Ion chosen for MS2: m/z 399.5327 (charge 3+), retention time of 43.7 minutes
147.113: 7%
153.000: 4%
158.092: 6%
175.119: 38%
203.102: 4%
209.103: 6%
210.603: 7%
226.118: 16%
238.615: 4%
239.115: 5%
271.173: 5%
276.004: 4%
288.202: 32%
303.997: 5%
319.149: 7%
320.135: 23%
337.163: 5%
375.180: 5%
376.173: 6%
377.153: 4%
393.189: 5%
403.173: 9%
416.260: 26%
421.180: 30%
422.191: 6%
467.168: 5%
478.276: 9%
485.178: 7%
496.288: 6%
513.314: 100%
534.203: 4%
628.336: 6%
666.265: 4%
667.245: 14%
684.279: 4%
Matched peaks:
y4: 513.314
y1: 175.119
y2: 288.202
b4-NH3: 421.180
y3: 416.260
b3-NH3: 320.135
internal PQ: 226.118
b6-NH3: 667.245
b3-H2O: 319.149
internal HTMD: 485.178
b4-H2O++: 210.603
internal AH: 209.103
y4-NH3: 496.288
y5: 628.336
y1-NH3: 158.092
internal HT: 239.115
y2-NH3: 271.173
b3: 337.163
b6-H2O: 666.265
b6: 684.279
Call: QAHTMDPQLR
Match confidence: firm, 99%
Alternative assignments: none found
Elemental formula: C49H81N17O16S | Monoisotopic mass: 1195.5768 Da | Explained intensity: 81% | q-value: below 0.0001 | Protein match: Fatty acid synthase (FASN, P49327) | Position in protein: 71-80 | Measured neutral mass: 1195.576 Da

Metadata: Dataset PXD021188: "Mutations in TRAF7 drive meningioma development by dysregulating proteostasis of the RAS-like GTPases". The sample material stems from Homo sapiens. Recorded for this sample: material: primary meningeal cells; extract: tryptic digest, total proteome. Cleaved with trypsin. Analysis was carried out on Q Exactive HF.